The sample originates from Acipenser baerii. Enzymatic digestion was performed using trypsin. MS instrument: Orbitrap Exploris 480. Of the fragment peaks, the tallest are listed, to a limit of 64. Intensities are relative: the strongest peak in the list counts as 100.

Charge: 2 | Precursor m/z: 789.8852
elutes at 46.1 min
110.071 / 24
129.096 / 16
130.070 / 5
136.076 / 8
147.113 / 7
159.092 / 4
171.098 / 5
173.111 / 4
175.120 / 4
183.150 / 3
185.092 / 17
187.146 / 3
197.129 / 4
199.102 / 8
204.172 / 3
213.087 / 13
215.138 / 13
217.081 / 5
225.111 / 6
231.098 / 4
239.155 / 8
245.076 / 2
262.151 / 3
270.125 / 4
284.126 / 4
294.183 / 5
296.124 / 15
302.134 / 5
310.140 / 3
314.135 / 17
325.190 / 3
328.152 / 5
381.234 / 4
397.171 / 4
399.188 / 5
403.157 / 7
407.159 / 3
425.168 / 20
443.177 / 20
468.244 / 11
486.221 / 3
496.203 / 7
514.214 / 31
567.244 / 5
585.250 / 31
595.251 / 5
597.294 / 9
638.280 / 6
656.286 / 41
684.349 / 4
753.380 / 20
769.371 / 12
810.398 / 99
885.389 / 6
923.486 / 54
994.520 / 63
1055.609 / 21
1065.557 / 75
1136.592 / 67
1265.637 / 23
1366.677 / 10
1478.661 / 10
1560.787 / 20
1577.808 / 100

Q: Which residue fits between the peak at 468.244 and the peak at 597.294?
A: Difference 129.050, in line with glutamate (E) (residue mass 129.043).

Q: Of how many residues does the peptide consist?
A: The peptide is 16 residues long.

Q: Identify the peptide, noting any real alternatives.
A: DPTEAAAIGGVESSFK - high

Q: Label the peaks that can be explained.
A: {"810.398": "y8", "1065.557": "y11", "1136.592": "y12", "994.520": "y10", "923.486": "y9", "656.286": "b7", "585.250": "b6", "514.214": "b5", "1265.637": "y13", "443.177": "b4", "425.168": "b4-H2O", "753.380": "y7", "314.135": "b3", "185.092": "a2", "296.124": "b3-H2O", "213.087": "b2", "769.371": "b8", "468.244": "y4", "1366.677": "y14", "597.294": "y5", "147.113": "y1", "496.203": "b5-H2O", "638.280": "b7-H2O", "567.244": "b6-H2O", "302.134": "internal TEA", "328.152": "internal PTE", "294.183": "y2", "217.081": "internal ES", "399.188": "internal PTEA", "231.098": "internal TE", "284.126": "internal TEA-H2O", "310.140": "internal PTE-H2O", "486.221": "a5"}